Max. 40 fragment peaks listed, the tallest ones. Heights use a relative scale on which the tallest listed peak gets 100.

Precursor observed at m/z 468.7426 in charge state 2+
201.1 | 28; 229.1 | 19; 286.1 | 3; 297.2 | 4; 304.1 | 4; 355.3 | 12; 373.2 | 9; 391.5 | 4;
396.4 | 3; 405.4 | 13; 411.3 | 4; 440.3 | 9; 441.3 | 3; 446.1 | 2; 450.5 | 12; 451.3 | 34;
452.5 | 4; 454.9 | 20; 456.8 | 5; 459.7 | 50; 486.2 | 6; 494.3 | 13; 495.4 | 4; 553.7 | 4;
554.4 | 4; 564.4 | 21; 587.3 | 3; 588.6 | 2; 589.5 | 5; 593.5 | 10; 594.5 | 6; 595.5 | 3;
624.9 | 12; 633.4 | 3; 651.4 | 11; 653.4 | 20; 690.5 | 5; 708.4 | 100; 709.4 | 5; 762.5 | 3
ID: DLGSIFER
Estimated confidence: high, 99%
Alternative assignments: -
Calculated mass: 935.4712 Da
Cleavages seen: 7 of 7
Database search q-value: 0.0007
Protein: histidine kinase (SAMN02745229_02527, A0A1M5ZPB1)
Protein's organism: Butyrivibrio fibrisolvens
Order not shown by the fragments: none
What each peak is:
a2	201.1
b2	229.1
b3	286.1
y2	304.1
b4	373.2
y7^2	411.3
y3	451.3
precursor-18^2	459.7
b5	486.2
y4	564.4
y5	651.4
y6-18	690.5
y6	708.4
y6 13C	709.4
b7	762.5

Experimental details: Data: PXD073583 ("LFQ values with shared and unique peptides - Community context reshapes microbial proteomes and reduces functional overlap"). Recorded for this sample: medium: YCFA medium. Cleavage enzyme: trypsin. Fragmentation was done with CID. Expect fragment mass errors of up to 0.5 m/z.